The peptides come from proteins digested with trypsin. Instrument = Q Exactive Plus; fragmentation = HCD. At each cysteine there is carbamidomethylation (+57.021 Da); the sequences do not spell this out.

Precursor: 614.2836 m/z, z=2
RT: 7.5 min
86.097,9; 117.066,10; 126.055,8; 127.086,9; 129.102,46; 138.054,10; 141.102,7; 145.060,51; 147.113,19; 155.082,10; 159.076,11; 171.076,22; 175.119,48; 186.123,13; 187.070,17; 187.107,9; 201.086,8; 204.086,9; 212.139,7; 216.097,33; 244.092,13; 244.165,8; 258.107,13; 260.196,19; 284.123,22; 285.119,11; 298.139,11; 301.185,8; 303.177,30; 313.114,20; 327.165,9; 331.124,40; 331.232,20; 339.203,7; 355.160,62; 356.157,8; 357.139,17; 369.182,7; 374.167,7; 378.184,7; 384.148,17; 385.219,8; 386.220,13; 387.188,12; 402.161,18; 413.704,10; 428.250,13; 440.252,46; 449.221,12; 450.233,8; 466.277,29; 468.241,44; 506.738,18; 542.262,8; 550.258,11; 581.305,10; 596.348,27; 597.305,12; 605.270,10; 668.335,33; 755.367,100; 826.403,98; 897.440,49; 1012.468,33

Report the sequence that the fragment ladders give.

The precursor ion (m/z 614.2836, charge 2+) has a neutral mass of 1226.553 Da.

The y series is read from the C-terminus and starts from water plus a proton (19.018):
y1 175.119: +156.101 = R
y3 466.277: +291.158 = a gap consistent with K + Y
y4 581.305: +115.028 = D
y5 668.335: +87.030 = S
y6 755.367: +87.032 = S
y7 826.403: +71.036 = A
y8 897.440: +71.037 = A
y9 1012.468: +115.028 = a mass that would fit D
Step from the final y ion to the whole peptide (MH+): 215.09 = a gap consistent with N + T, or Q + S

b ions, from the N-terminus, starting at a proton (1.007):
b2 145.060: +144.053 = a gap consistent with G + S
b3 216.097: +71.037 = A
b4 331.124: +115.027 = a mass that would fit D
b5 402.161: +71.037 = A

Sequence with mass gaps: <144.053>A<115.027>AASSD<291.158>R.

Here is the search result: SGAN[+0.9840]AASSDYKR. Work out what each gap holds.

144.053 Da is SG, whose residues add up to 144.053.
115.027 Da is N[+0.9840], whose residues add up to 115.027.
291.158 Da is YK, whose residues add up to 291.158.
Peptide mass: 1226.553 Da (calculated).

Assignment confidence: 99%
Interpreted peaks: 117.07 = a2; 145.06 = b2; 159.08 = internal AS; 175.12 = y1; 187.07 = internal AN[+0.9840]; 216.10 = b3; 244.09 = internal GAN[+0.9840]; 258.11 = internal AN[+0.9840]A; 313.11 = b4-H2O; 331.12 = b4; 369.18 = y6-H2O^2; 374.17 = a5; 378.18 = y6^2; 384.15 = b5-H2O; 402.16 = b5; 413.70 = y7^2; 449.22 = y8^2; 466.28 = y3; 506.74 = y9^2; 581.31 = y4; 668.34 = y5; 755.37 = y6; 826.40 = y7; 897.44 = y8; 1012.47 = y9